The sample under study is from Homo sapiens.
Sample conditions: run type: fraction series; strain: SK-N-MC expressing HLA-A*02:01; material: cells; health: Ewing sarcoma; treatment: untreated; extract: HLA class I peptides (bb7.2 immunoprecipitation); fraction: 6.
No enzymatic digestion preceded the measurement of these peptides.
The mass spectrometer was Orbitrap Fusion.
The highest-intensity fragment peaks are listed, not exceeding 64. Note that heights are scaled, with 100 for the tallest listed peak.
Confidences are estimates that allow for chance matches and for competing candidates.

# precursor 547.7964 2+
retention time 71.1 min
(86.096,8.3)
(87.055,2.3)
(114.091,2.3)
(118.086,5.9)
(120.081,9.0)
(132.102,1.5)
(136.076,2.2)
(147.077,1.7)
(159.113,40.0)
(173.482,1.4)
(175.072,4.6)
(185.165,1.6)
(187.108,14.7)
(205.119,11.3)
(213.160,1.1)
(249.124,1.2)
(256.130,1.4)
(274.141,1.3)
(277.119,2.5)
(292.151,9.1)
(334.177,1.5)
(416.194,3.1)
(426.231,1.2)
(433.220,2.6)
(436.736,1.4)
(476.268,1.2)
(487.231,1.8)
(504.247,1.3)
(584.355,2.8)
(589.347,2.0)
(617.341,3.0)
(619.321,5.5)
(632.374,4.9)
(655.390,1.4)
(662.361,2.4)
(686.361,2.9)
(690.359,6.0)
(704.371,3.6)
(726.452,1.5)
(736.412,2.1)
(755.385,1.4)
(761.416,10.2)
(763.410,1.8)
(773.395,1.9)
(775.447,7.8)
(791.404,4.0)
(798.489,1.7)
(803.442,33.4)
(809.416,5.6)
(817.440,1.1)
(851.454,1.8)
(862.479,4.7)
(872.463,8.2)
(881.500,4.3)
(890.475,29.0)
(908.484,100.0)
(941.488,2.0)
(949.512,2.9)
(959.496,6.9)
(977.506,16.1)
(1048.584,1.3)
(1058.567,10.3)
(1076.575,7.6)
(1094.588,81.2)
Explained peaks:
immonium L/I	86.096
y1	118.086
immonium F	120.081
int(SS-CO)	147.077
a2	159.113
int(SS)	175.072
b2	187.108
y2	205.119
int(FE-CO)	249.124
y3-H2O	274.141
int(FE)	277.119
y3	292.151
b3	334.177
int(FER)	433.220
b8-H2O++	436.736
y5	476.268
b5	619.321
y6	632.374
a6	662.361
b6	690.359
y7	761.416
a7	775.447
b7	803.442
a8	862.479
b8-H2O	872.463
b8	890.475
y8	908.484
a9	949.512
b9-H2O	959.496
b9	977.506
p	1094.588
What it could be:
1. SVFERALSSV 0.99
Elemental formula: C48H79N13O16 | Share of listed intensity explained: 84% | Cleavages seen: 8 of 9 | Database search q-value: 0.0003 | Source protein: Spliceosome associated factor 3, U4/U6 recycling protein (SART3, Q15020) | Position in protein: 208-217 | Neutral mass: 1093.578 Da | Stretches of unproven order: S1-V2